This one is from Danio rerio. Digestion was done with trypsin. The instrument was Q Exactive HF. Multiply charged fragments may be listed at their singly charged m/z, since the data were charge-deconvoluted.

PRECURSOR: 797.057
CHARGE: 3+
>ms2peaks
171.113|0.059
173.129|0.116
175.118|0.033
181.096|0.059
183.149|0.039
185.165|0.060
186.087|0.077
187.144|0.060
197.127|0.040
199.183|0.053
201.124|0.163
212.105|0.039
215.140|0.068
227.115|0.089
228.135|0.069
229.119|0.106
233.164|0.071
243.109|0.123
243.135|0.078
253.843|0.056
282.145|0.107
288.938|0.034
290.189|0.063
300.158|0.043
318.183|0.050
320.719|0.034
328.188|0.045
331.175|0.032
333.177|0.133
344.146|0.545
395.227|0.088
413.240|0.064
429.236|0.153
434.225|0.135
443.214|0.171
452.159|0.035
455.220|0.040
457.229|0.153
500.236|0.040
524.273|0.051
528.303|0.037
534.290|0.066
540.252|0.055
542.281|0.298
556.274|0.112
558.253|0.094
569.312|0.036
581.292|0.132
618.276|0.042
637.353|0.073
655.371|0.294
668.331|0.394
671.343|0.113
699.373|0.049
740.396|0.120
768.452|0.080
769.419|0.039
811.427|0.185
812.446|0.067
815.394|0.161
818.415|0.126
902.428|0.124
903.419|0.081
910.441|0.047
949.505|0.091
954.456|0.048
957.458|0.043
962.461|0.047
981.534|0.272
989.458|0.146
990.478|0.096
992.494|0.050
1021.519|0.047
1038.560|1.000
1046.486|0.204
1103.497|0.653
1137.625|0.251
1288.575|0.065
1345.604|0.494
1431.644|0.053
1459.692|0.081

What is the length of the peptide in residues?
Residues: 23.

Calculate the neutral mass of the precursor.
2388.149 Da, which is the difference m/z − 1.00728 multiplied by 3.

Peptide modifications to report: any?
Yes. To report: acetylation on the N-terminus.

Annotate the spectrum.
y11 = 1103.50 | y14 = 1345.60 | y6 = 668.33 | internal-PTTLE = 542.28 | internal-PTTLEL = 655.37 | y10 = 1046.49 | y7 = 815.39 | y9 = 989.46 | y4 = 434.23 | y3 = 333.18 | y5 = 581.29 | y8 = 902.43 | internal-GGQ = 243.11 | b6-H2O = 671.34 | y5-H2O++ = 282.15 | b5-H2O = 558.25 | internal-IGG = 228.14 | y13 = 1288.58 | internal-PTTL = 413.24 | internal-PTT = 300.16

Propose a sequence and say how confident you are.
[Acetyl]-AYPTTLELIGGQGGSSFSFTGEK (secure, 99%)

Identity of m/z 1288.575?
m/z: 1288.575 | Ion: y13 | Description: the last 13 residues (GQGGSSFSFTGEK), charge 1+